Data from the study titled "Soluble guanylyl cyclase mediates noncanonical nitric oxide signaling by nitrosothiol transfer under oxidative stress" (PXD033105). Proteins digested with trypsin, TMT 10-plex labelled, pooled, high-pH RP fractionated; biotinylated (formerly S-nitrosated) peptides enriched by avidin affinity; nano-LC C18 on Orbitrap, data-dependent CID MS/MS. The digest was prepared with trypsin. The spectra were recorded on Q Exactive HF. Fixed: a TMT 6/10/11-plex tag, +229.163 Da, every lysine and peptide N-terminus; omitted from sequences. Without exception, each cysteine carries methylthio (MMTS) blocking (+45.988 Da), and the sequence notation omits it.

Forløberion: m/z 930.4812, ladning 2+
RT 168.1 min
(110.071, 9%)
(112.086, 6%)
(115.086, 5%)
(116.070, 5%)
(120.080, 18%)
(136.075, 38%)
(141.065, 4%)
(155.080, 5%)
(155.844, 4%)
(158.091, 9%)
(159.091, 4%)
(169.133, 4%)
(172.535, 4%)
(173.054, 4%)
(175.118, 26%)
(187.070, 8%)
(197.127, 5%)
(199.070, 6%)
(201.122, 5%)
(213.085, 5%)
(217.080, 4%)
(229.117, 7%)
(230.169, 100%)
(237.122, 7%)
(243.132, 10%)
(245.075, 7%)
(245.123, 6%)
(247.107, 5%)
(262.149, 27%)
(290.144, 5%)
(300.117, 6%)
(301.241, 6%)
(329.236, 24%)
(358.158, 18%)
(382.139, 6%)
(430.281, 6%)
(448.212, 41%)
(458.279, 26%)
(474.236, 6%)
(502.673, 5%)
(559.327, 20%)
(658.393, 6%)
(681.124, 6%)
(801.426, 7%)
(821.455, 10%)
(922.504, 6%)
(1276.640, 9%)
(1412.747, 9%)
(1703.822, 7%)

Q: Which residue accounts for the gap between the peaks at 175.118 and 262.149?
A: Delta = 87.031; match: serine (S) (residue mass 87.032).

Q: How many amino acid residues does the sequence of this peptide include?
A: It contains 14 residues.

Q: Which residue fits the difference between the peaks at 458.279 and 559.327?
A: The spacing of 101.048 matches threonine (T), whose residue mass is 101.048.

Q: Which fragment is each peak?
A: {"112.086": "imm R-NH3", "136.075": "imm Y", "158.091": "y1-NH3", "173.054": "DG internal", "175.118": "y1", "187.070": "GE internal", "199.070": "ES-H2O internal", "201.122": "TV internal", "217.080": "ES internal", "230.169": "whole tag", "245.123": "y2-NH3", "262.149": "y2", "301.241": "a1", "329.236": "b1", "430.281": "a2", "448.212": "y4", "458.279": "b2", "559.327": "b3", "658.393": "b4", "821.455": "b5", "922.504": "b6", "1412.747": "b10"}

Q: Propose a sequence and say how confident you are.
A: VETVYTYLVDGESR (confident)

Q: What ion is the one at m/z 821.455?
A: The peak at m/z 821.455 belongs to b5, i.e. the first 5 residues (VETVY), charge 1+.

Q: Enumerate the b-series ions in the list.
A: b1, b2, b3, b4, b5, b6 and b10.

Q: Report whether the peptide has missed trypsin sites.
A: Zero.

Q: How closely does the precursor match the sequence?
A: The calculated value is m/z 930.4831, and the resulting error is -2.0 ppm.